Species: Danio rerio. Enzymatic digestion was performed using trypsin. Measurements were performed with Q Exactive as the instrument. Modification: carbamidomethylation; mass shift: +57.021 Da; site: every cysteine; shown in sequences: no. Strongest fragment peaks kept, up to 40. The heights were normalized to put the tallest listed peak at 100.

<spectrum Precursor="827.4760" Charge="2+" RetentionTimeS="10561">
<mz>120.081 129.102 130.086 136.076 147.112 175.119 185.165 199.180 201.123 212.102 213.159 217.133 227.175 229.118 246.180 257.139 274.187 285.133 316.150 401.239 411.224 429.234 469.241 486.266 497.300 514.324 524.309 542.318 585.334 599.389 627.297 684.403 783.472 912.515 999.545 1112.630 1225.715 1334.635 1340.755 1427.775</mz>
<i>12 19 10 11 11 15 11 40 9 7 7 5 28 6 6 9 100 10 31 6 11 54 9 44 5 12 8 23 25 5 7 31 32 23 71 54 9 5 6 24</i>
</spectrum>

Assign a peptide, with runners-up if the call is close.
1. LISDILSEVVVPDVR - almost certain

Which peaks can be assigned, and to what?
175.119 (y(1)), 274.187 (y(2)), 486.266 (y(4)), 585.334 (y(5)), 684.403 (y(6)), 783.472 (y(7)), 912.515 (y(8)), 999.545 (y(9)), 1112.630 (y(10)), 1225.715 (y(11)), 1427.775 (y(13)), 227.175 (b(2)), 429.234 (b(4)), 542.318 (b(5)), 469.241 (y(4)-NH3), 411.224 (b(4)-H2O), 524.309 (b(5)-H2O), 199.180 (a(2)), 401.239 (a(4)), 514.324 (a(5)), 201.123 (internal-IS), 229.118 (internal-DI), 316.150 (internal-ISD)

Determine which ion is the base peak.
m/z 274.187 is identified as y(2), representing the last 2 residues (VR), charge 1+.

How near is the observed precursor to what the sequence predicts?
Taking 827.4747 as the calculated m/z, the error equals +1.5 ppm.

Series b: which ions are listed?
b2, b4 and b5.

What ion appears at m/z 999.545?
Ion: y(9). m/z: 999.545. Corresponds to the last 9 residues (SEVVVPDVR), charge 1+.